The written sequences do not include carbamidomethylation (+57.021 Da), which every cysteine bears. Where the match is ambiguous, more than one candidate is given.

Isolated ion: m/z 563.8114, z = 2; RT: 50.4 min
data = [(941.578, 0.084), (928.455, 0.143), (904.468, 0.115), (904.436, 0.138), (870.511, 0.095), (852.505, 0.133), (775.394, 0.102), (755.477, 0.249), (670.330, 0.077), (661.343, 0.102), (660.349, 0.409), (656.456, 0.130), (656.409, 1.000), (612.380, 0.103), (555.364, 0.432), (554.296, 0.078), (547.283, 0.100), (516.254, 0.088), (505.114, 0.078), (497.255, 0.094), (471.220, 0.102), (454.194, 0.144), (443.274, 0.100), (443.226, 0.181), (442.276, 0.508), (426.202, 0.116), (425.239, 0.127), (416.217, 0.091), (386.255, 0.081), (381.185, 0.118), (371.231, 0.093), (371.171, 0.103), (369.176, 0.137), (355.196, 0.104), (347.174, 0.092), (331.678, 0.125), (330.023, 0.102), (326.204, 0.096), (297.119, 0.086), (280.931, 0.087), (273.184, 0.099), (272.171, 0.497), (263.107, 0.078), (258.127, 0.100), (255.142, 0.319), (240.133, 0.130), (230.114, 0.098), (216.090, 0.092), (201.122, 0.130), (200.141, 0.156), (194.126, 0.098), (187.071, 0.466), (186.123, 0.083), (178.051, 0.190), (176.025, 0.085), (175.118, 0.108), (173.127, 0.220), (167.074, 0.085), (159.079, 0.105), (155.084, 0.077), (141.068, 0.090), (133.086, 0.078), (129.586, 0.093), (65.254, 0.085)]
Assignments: [(656.409, "y6"), (442.276, "y4"), (272.171, "y2"), (187.071, "b2"), (555.364, "y5"), (255.142, "y2-NH3"), (755.477, "y7"), (173.127, "int. VT-CO"), (443.226, "a5"), (454.194, "b5-NH3"), (201.122, "int. VT"), (175.118, "y1"), (159.079, "a2"), (471.220, "b5"), (230.114, "a3"), (371.231, "int. VTLG")]
Hits:
1) GEANVTLGIPR	very strong
Precursor mass error: -5.3 ppm; Matched intensity: 47%; Backbone bonds with an ion: 7 of 10; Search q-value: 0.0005; From protein: DNA-directed RNA polymerase subunit (CHLRE_12g529600v5, A0A2K3D4R2); Position in protein: 1441-1451

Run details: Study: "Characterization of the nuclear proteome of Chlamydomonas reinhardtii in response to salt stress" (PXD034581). The sample derives from Chlamydomonas reinhardtii. Conditions of this sample: strain: CC-503 cw92 mt+; material: cells; extract: nuclear proteins; medium: TAP medium; time: 24 h. Digestion was done with trypsin. Instrument of acquisition: maXis.